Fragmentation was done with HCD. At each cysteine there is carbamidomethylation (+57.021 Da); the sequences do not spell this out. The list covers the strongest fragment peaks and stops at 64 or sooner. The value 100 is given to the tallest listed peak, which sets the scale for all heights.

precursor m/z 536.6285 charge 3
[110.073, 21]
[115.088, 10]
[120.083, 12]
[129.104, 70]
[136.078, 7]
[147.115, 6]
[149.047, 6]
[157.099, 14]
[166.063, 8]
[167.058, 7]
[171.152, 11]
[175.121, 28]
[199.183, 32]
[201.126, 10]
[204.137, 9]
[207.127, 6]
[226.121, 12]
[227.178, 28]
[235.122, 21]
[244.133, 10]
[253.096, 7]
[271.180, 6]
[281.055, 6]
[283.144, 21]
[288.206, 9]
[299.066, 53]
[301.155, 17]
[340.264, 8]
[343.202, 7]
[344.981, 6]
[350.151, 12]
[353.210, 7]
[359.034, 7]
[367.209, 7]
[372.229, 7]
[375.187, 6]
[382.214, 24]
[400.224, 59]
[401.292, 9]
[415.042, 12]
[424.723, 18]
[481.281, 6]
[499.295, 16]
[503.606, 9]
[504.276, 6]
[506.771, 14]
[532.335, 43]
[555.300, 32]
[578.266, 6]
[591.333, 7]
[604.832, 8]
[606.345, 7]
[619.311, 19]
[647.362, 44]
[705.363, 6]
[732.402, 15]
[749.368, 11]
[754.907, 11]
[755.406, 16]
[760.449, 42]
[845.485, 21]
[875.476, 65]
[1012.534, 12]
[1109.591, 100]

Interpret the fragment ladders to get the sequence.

A precursor at m/z 536.6285 with charge 3+ means a neutral mass of 1606.864 Da.

From the C-terminus, the y series, with water plus one proton (19.018) as its origin:
y1 175.121: +156.103 = R
y2 288.206: +113.085 = L/I
y3 401.292: +113.086 = L/I
y4 532.335: +131.043 = M
y5 647.362: +115.027 = D
y6 760.449: +113.087 = L/I
y7 875.476: +115.027 = D
y8 1012.534: +137.058 = H
y9 1109.591: +97.057 = P
Subtracting the last y ion from MH+: 498.28 = a gap of unknown composition

From the N-terminus, the b series, with one proton (1.007) as its origin:
b 157.099: +156.092 = perhaps R, or G + V (order unknown)
b 400.224: +243.125 = perhaps D + K, or R + S (order unknown)
b 499.295: +99.071 = V

Putting the steps together: <156.092><243.125>VPHDLDMLLR. This is not a full sequence. L = Leu or Ile.

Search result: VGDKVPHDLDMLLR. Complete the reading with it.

156.092 Da is VG, whose residues add up to 156.090.
243.125 Da is DK, whose residues add up to 243.122.
The whole peptide comes to 1606.850 Da, against 1606.864 measured.

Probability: 99%
What each peak is: 110.07 (imm. H) | 129.10 (a2) | 157.10 (b2) | 175.12 (y1) | 199.18 (int. LL-CO) | 207.13 (int. PH-CO) | 227.18 (int. LL) | 235.12 (int. PH) | 244.13 (a3) | 253.10 (int. HD) | 271.18 (y2-NH3) | 288.21 (y2) | 301.16 (int. GDK) | 343.20 (int. DKV) | 350.15 (int. PHD) | 367.21 (b7++) | 372.23 (a4) | 382.21 (b4-H2O) | 400.22 (b4) | 401.29 (y3) | 424.72 (b8++) | 481.28 (b5-H2O) | 499.30 (b5) | 503.61 (y13+++) | 506.77 (y8++) | 532.34 (y4) | 555.30 (y9++) | 578.27 (int. PHDLD) | 604.83 (y10++) | 647.36 (y5) | 754.91 (y13++) | 755.41 (y13++ isotope) | 760.45 (y6) | 875.48 (y7) | 1012.53 (y8) | 1109.59 (y9)